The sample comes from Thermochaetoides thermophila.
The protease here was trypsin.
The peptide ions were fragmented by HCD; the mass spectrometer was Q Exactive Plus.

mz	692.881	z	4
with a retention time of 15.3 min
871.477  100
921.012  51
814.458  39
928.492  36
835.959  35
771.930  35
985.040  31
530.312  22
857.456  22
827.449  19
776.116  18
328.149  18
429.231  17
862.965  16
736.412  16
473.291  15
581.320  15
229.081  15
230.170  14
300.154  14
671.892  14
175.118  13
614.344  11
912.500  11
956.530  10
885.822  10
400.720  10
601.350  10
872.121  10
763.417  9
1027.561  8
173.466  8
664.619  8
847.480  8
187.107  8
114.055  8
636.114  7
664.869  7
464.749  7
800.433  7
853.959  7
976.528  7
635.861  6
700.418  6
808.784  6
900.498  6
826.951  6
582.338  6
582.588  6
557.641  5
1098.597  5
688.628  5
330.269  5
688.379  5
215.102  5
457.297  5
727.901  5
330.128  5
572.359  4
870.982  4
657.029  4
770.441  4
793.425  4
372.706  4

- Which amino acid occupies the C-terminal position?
  R, that is, arginine.

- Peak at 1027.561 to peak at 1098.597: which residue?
  Observed 71.036, residue mass 71.037, matched to alanine (A).

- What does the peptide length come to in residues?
  21 amino acid residues.

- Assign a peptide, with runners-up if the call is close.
  #1 [Acetyl]-ADVDK[TMT6plex]GAVAQAENVSEK[TMT6plex]PQRR (99%)

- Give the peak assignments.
  114.055 = b1, 175.118 = y1, 187.107 = int. VS, 215.102 = int. DV, 229.081 = b2, 230.170 = intact tag, 300.154 = a3, 328.149 = b3, 330.128 = int. DVD, 400.720 = b5(2+), 429.231 = b6(2+), 457.297 = y5(2+), 464.749 = b7(2+), 473.291 = int. DK[TMT6plex], 530.312 = int. DK[TMT6plex]G, 557.641 = y12(3+), 572.359 = int. VDK[TMT6plex], 581.320 = y13(3+), 601.350 = int. DK[TMT6plex]GA, 614.344 = y14(3+), 635.861 = y19(4+), 636.114 = y19(4+) isotope, 657.029 = y16(3+), 664.619 = y20(4+), 664.869 = y20(4+) isotope, 671.892 = y9(2+), 688.379 = prec-H2O(4+), 688.628 = prec-NH3(4+), 727.901 = y10-NH3(2+), 736.412 = y10(2+), 763.417 = y11-NH3(2+), 771.930 = y11(2+), 776.116 = y17(3+), 800.433 = b5, 814.458 = y18(3+), 826.951 = y12-H2O(2+), 827.449 = y12-NH3(2+), 835.959 = y12(2+), 847.480 = y19(3+), 857.456 = b6, 862.965 = y13-NH3(2+), 871.477 = y13(2+), 885.822 = y20(3+), 900.498 = a7, 912.500 = y14-NH3(2+), 921.012 = y14(2+), 928.492 = b7, 956.530 = y15(2+), 976.528 = y16-NH3(2+), 985.040 = y16(2+), 1027.561 = b8, 1098.597 = b9